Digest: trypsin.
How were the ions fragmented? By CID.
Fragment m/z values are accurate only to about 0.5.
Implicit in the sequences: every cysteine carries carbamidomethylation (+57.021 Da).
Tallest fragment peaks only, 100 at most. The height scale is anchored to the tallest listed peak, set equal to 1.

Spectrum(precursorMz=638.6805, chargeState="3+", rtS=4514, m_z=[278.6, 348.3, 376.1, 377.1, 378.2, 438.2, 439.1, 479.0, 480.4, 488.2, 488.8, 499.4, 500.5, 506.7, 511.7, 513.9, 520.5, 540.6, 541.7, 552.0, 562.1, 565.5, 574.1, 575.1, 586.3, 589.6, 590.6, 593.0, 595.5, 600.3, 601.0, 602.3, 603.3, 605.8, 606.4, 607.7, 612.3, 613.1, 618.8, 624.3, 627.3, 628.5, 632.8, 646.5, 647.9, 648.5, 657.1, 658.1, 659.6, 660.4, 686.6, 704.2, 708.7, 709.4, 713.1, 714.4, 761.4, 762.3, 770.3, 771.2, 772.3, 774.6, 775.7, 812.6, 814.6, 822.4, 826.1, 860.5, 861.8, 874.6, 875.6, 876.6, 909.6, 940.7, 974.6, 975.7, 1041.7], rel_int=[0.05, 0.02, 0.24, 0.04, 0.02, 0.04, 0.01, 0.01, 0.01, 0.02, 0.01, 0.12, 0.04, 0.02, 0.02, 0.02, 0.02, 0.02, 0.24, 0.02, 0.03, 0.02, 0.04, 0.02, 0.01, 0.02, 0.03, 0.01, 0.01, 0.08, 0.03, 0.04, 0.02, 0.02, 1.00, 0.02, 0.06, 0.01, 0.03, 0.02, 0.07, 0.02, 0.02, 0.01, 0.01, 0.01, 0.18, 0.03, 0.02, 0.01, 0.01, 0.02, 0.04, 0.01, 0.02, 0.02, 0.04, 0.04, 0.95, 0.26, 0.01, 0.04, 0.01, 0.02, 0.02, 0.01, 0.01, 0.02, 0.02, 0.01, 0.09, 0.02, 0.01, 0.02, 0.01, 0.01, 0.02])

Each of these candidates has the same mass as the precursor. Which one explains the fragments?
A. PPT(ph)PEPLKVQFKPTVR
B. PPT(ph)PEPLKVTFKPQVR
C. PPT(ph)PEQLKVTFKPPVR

B, i.e. PPT(ph)PEPLKVTFKPQVR. The b and y ions that match come to 15 for A, 17 for B and 9 for C.

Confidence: 99%
Peaks accounted for:
- 499.4: y4
- 627.3: y5
- 774.6: y6
- 875.6: y7
- 552.0: y9^2
- 657.1: y11^2
- 770.3: y13^2
- 376.1: b3
- 602.3: b5
- 659.6: b12-H3PO4^2
- 541.7: y14-H3PO4^3 or b14-H2O^3
- 606.4: precursor-H3PO4^3
- 377.1: b3 M+1
- 500.5: y4 M+1
- 628.5: y5 M+1
- 775.7: y6 M+1
- 876.6: y7 M+1